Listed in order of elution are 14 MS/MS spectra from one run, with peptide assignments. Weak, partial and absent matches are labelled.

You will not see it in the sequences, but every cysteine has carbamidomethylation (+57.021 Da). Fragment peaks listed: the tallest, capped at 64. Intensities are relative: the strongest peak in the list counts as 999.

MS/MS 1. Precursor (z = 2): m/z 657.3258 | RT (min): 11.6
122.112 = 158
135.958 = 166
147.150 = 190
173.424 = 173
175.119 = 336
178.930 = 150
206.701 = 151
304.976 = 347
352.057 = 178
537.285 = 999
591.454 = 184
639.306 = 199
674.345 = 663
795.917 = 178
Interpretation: ADTTHLHPQHR with an M+1 precursor (65%) / another sequence or form (35%)
Labelled peaks:
y1	175.119
y4	537.285
b6	639.306
y5	674.345

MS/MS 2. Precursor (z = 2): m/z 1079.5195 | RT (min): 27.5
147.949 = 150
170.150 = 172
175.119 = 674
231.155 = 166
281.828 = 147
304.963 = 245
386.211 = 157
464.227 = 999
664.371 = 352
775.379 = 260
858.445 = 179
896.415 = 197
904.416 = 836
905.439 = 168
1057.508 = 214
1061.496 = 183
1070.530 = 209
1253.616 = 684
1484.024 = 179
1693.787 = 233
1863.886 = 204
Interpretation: TAGRPGKENINDEPVDMSAR with an M+1 precursor (90%)
Elemental formula: C87H145N29O33S
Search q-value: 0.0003
Labelled peaks:
y1	175.119
b4	386.211
y4	464.227
y7	775.379
y8	904.416
b12	1253.616
b16	1693.787

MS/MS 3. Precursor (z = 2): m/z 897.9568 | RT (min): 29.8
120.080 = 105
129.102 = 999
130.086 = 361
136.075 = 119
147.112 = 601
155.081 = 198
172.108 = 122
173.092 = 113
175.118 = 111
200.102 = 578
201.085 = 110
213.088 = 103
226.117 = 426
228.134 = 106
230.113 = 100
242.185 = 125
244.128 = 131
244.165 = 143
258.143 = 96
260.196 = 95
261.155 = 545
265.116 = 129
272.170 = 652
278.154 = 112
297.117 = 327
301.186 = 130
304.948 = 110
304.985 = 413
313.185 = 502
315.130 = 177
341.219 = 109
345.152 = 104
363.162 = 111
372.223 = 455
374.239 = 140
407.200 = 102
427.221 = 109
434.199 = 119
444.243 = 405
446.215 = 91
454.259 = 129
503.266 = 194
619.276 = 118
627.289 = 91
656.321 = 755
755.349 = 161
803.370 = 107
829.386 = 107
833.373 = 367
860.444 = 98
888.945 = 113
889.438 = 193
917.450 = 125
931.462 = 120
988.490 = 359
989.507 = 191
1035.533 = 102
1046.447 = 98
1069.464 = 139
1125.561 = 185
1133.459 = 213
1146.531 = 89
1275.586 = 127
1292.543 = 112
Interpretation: QALLNEHGATQEQLNK with an M+1 precursor (99%)
Elemental formula: C75H124N24O27
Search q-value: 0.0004
Labelled peaks:
y1-H2O	129.102
y1-NH3	130.086
y1	147.112
a2	172.108
b2	200.102
int. GAT	230.113
y2-NH3	244.128
y2	261.155
b3	313.185
int. LLN	341.219
y3	374.239
y7	860.444
precursor-NH3++	888.945
b9-NH3	917.450
y10	1125.561
b12-NH3	1275.586

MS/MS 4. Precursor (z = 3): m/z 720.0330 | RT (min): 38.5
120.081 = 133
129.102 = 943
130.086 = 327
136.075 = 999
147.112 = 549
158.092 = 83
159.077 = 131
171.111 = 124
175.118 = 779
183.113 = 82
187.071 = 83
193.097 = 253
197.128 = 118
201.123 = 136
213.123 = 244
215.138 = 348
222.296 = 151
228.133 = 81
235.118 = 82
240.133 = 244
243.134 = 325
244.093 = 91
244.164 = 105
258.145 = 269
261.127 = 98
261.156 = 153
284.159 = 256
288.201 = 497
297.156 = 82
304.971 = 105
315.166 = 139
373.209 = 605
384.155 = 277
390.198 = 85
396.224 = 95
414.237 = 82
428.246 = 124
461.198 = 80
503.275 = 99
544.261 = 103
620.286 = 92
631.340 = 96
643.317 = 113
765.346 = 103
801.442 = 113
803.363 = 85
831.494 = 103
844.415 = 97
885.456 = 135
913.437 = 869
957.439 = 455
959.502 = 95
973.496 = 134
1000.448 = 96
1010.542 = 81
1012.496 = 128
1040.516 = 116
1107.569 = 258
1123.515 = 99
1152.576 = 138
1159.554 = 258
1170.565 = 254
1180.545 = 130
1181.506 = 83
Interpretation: IEPHHTAVLGEGDAVQLENK with an M+1 precursor (99%)
Elemental formula: C93H149N27O32
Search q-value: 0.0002
Labelled peaks:
y1-H2O	129.102
y1-NH3	130.086
y1	147.112
a2	215.138
b2	243.134
y2	261.156
y3	390.198
y4	503.275
y5	631.340
y7	801.442
b8	885.456
y9	973.496
y11	1159.554

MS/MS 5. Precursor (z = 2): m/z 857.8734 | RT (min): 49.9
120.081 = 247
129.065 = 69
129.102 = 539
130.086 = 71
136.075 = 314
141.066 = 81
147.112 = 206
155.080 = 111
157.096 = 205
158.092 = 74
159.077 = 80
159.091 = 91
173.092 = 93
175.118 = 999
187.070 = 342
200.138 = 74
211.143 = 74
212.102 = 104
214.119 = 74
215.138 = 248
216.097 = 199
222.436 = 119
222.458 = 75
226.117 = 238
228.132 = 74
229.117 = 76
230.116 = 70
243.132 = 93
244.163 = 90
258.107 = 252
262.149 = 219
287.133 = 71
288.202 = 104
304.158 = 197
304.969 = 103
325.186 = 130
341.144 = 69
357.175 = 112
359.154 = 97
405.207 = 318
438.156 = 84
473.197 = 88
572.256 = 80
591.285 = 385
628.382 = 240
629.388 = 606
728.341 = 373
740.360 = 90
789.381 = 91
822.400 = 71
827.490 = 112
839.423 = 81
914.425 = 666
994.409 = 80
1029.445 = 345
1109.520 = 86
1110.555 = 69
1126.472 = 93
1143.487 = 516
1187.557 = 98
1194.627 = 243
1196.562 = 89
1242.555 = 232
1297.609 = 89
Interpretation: ADATNVNN(deam)WHWTER (99%)
Elemental formula: C74H103N23O25
Error: -10.1 ppm
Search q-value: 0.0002
Labelled peaks:
int. AT-H2O	155.080
y1-NH3	158.092
a2	159.077
imm. W	159.091
int. AT	173.092
y1	175.118
b2	187.070
int. NV	214.119
int. TN	216.097
a3	230.116
b3	258.107
y2-NH3	287.133
y2	304.158
b4-H2O	341.144
b4	359.154
y3	405.207
b5	473.197
y8++	572.256
y4	591.285
y5	728.341
y6	914.425
y7	1029.445
y8-NH3	1126.472
y8	1143.487
y9	1242.555

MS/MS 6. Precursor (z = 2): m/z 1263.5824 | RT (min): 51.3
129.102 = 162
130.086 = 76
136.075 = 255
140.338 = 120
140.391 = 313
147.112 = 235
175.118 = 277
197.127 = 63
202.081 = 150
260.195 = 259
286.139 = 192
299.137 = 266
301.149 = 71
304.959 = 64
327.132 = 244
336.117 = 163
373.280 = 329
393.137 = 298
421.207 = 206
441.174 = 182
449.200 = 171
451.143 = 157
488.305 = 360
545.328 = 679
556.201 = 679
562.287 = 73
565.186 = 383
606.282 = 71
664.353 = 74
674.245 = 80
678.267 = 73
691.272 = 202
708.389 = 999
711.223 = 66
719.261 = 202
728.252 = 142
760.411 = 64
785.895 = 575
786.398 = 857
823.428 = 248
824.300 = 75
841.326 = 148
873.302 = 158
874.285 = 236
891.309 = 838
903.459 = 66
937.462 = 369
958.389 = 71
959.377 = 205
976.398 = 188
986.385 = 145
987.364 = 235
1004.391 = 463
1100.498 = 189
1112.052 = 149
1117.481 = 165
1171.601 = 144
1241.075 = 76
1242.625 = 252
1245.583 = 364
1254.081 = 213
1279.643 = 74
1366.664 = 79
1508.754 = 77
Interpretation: SNVEEADAAMAASPHAVDGNTVELK (70%) / another sequence or form (30%)
Labelled peaks:
y1-H2O	129.102
y1-NH3	130.086
y1	147.112
b2	202.081
y2	260.195
b3	301.149
y4	488.305
y7	760.411
y15	1508.754

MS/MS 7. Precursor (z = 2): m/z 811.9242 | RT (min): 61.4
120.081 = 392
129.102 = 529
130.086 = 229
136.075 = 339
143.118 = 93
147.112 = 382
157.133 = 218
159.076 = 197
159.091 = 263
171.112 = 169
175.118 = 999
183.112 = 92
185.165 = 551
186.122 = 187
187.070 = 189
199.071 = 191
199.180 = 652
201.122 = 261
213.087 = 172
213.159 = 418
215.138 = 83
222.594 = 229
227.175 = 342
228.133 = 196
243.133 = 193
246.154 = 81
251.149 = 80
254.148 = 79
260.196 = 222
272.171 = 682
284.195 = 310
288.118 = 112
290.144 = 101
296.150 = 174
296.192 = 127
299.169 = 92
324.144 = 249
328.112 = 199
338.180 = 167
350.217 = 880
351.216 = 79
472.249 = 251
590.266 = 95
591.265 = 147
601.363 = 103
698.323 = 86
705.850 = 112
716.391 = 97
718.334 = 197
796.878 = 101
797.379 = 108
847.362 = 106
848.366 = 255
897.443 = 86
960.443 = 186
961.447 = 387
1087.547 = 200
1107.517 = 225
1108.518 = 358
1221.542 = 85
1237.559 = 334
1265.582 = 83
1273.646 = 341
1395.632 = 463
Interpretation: VIHWELEN(deam)NQVLK (90%) / VIHWELENN(deam)QVLK (5%)
Localization is not certain.
Elemental formula: C74H115N19O22
Error: -7.7 ppm
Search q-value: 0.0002
Labelled peaks (top candidate):
y1-H2O	129.102
y1-NH3	130.086
y1	147.112
imm. W	159.091
a2	185.165
b2	213.159
y2	260.196
b3	350.217
y5	601.363
y11++	705.850
y6	716.391
y10	1273.646

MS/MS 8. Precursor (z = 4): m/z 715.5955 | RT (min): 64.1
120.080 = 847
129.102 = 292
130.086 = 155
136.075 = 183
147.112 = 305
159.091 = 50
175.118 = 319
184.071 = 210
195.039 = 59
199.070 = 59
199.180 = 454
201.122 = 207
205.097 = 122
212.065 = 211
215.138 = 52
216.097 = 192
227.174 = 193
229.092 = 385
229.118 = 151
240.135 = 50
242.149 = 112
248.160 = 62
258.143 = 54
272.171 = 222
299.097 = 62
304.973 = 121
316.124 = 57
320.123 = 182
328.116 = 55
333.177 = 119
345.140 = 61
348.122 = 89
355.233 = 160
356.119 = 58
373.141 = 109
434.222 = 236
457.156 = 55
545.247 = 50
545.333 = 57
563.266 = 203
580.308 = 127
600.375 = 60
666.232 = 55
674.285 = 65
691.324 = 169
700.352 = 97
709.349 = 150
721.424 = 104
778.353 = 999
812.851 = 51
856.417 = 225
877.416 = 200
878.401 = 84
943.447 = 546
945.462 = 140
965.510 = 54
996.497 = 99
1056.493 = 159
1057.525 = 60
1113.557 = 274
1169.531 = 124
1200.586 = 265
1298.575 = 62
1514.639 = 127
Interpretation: LIQSEEINDTHIQTMDLVSQETGEK with an M+1 precursor (90%)
Elemental formula: C119H196N32O47S
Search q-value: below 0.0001
Labelled peaks:
y1-H2O	129.102
y1-NH3	130.086
y1	147.112
a2	199.180
b2	227.174
y2-H2O	258.143
y3	333.177
int. QSE	345.140
int. TMD	348.122
b3	355.233
y4	434.222
y5	563.266
y6	691.324
b6	700.352
y7	778.353
y8	877.416

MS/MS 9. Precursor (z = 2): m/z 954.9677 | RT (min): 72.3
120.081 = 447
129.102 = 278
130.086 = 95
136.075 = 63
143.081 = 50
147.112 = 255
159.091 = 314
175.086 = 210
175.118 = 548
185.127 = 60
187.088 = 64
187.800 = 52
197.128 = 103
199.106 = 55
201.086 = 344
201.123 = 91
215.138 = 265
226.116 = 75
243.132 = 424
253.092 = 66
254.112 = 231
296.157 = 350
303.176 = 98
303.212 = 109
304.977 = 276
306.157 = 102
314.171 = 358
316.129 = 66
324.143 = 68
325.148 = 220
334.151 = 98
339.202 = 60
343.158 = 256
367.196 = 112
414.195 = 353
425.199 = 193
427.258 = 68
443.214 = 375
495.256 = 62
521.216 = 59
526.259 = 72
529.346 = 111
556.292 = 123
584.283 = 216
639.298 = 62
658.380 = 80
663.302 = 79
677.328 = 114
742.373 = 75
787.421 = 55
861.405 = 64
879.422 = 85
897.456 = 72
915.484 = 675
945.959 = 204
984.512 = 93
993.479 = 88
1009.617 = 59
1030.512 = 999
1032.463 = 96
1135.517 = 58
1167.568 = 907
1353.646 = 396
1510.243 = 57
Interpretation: ELAELWHN(deam)QEELLQR (99%)
Elemental formula: C84H129N23O28
Error: -8.8 ppm
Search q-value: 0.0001
Labelled peaks:
imm. W	159.091
y1	175.118
int. LA	185.127
int. AE	201.086
a2	215.138
b2	243.132
int. HN(deam)	253.092
b3-H2O	296.157
y2	303.176
b3	314.171
int. WH	324.143
b4-H2O	425.199
b4	443.214
y4	529.346
b5	556.292
y9++	584.283
y5	658.380
y10++	677.328
b6	742.373
y6	787.421
b7	879.422
y7	915.484
precursor-H2O++	945.959
y8	1030.512
y9	1167.568
y10	1353.646

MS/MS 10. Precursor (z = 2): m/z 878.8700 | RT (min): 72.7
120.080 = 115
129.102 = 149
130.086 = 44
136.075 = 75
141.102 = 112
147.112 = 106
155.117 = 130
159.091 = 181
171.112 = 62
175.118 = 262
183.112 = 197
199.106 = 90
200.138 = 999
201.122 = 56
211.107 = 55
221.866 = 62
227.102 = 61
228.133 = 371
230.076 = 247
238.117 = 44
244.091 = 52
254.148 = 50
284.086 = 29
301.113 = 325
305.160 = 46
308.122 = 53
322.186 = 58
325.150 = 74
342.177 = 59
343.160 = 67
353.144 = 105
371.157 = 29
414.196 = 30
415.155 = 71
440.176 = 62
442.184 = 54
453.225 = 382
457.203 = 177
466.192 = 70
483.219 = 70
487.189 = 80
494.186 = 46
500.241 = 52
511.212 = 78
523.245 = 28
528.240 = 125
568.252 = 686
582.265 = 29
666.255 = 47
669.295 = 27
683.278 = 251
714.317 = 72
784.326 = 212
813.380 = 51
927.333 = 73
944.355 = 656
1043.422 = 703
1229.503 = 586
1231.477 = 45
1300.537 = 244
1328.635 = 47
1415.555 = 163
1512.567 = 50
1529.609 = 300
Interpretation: NINDAWVCTN(deam)DMFR (99%)
Elemental formula: C74H109N21O25S2
Error: -5.1 ppm
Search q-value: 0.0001
Labelled peaks:
imm. F	120.080
imm. W	159.091
y1	175.118
a2	200.138
b2-NH3	211.107
b2	228.133
int. ND	230.076
int. NDA	301.113
y2-NH3	305.160
y2	322.186
b3-NH3	325.150
b3	342.177
int. IND	343.160
int. INDA	414.196
b4-NH3	440.176
y3	453.225
b4	457.203
int. NDAW	487.189
a5	500.241
b5-NH3	511.212
b5	528.240
y4	568.252
y5-NH3	666.255
y5	683.278
b6	714.317
y6	784.326
b7	813.380
y7-NH3	927.333
y7	944.355
y8	1043.422
y9	1229.503
y10	1300.537
y11	1415.555
y12	1529.609

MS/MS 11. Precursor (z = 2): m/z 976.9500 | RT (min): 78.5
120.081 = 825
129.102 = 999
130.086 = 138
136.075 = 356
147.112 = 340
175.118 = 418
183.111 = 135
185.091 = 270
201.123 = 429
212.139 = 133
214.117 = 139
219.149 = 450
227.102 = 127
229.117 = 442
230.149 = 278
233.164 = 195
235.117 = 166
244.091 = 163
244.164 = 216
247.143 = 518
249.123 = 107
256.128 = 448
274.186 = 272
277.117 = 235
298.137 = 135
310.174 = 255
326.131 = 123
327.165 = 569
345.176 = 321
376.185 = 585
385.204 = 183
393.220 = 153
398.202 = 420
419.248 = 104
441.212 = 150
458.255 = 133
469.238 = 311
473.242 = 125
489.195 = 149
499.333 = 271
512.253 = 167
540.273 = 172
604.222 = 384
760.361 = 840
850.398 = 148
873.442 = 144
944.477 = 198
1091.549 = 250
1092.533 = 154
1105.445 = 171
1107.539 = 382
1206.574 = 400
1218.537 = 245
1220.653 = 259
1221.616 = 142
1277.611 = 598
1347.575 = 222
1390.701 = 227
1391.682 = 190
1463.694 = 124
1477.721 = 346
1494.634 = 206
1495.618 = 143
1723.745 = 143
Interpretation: TKDLFELDDDFTAMYK with an M+1 precursor (99%)
Elemental formula: C88H130N18O30S
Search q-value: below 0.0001
Labelled peaks:
imm. F	120.081
y1-H2O	129.102
y1-NH3	130.086
imm. Y	136.075
y1	147.112
b2-H2O	212.139
b2	230.149
y2	310.174
b3-H2O	327.165
b3	345.176
int. DLF	376.185
y3	441.212
b4	458.255
y4	512.253
y6	760.361
b8-H2O	944.477
y9	1105.445
y10	1218.537
y11	1347.575
y12	1494.634

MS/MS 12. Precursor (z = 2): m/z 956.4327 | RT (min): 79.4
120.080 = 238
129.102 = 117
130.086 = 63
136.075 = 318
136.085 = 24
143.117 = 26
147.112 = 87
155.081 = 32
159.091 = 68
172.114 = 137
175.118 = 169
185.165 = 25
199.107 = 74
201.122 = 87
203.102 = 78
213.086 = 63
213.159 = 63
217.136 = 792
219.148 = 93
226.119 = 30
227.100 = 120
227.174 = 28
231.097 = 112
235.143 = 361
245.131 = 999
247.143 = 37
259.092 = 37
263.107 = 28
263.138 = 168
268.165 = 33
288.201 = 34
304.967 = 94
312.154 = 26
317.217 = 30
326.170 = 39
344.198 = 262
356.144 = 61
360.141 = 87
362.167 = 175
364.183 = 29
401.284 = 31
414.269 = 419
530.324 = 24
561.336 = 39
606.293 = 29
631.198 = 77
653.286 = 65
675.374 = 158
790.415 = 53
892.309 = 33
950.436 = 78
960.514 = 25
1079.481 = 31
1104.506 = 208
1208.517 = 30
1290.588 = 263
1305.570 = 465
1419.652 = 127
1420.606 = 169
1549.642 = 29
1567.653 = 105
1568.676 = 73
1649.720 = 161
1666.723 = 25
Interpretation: MLVFDPEECDGGFPGLK with an M+1 precursor (99%)
Elemental formula: C85H127N19O27S2
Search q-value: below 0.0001
Labelled peaks:
imm. F	120.080
y1-H2O	129.102
y1-NH3	130.086
y1	147.112
int. PG	155.081
int. LV-CO	185.165
int. PE-CO	199.107
int. DP	213.086
int. LV	213.159
a2	217.136
int. VF-CO	219.148
int. PE	227.100
int. EE-CO	231.097
b2	245.131
int. VF	247.143
int. EE	259.092
int. PGL	268.165
y3	317.217
b3	344.198
int. PEE	356.144
int. VFD	362.167
y4	414.269
y5	561.336
b5	606.293
int. PEECD	631.198
y12++	653.286
y7	675.374
y8	790.415
y9	950.436
y10	1079.481
y11	1208.517
y12	1305.570
y13	1420.606
y14-H2O	1549.642
y14	1567.653
y15-NH3	1649.720
y15	1666.723

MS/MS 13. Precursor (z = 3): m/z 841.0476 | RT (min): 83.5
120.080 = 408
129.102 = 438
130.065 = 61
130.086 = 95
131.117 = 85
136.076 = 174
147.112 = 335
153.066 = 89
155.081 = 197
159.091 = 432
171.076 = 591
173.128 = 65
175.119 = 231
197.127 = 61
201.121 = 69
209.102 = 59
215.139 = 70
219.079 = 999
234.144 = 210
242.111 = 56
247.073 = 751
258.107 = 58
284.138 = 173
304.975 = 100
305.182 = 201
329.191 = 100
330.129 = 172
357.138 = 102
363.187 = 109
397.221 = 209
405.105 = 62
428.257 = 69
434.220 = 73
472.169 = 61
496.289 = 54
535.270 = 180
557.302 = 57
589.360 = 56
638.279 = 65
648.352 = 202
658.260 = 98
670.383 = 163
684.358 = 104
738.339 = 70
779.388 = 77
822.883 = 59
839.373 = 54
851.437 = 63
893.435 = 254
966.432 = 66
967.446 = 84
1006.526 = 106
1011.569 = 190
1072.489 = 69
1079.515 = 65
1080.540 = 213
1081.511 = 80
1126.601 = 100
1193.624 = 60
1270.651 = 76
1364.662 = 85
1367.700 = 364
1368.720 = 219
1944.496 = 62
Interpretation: DMLCEDLAHATEQLNMLTEASK with an M+1 precursor (99%)
Elemental formula: C103H170N28O39S3
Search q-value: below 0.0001
Labelled peaks:
y1-H2O	129.102
y1-NH3	130.086
y1	147.112
y4-NH3++	209.102
a2	219.079
y2	234.144
b2	247.073
y3	305.182
int. CED	405.105
y4	434.220
y5	535.270
y6	648.352
y7	779.388
y8	893.435
y9	1006.526
y19-NH3++	1072.489
y12	1364.662

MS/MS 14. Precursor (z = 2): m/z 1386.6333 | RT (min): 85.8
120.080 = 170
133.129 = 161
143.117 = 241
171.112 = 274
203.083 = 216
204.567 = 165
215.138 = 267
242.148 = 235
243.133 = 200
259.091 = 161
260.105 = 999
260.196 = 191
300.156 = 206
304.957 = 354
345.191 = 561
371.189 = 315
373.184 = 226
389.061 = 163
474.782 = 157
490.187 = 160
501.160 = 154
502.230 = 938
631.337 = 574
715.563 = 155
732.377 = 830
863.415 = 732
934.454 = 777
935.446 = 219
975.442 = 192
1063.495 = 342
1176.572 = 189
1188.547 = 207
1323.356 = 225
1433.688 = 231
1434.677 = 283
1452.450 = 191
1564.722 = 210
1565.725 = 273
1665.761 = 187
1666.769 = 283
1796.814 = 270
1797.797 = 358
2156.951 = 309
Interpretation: MAGIEITEEMTMEQLEAMTGGEQLK with an M+2 precursor (99%)
Elemental formula: C114H192N28O43S4
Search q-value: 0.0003
Labelled peaks:
int. GI-CO	143.117
int. GI	171.112
b2	203.083
int. IT	215.138
int. QL	242.148
int. IE	243.133
int. EE	259.091
b3	260.105
y2	260.196
a4	345.191
int. EQL	371.189
b4	373.184
b5	502.230
y6	631.337
y7	732.377
y8	863.415
y9	934.454
y10	1063.495
y11	1176.572
b11-H2O	1188.547
y13	1433.688
y14	1564.722
y14 iso1	1565.725
y15	1665.761
y15 iso1	1666.769
y16	1796.814

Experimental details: Organism: Mus musculus. Lysis in urea/thiourea/SDS buffer, DTT reduction, IAM alkylation, trypsin digestion; high-pH reversed-phase fractionation into five fractions; Ultimate 3000 nanoLC with Q Exactive HF data-dependent MS/MS. The sample: material: male germ cells; fraction: fraction 1. Peptides were generated by digestion with trypsin. Acquired on Q Exactive HF with HCD.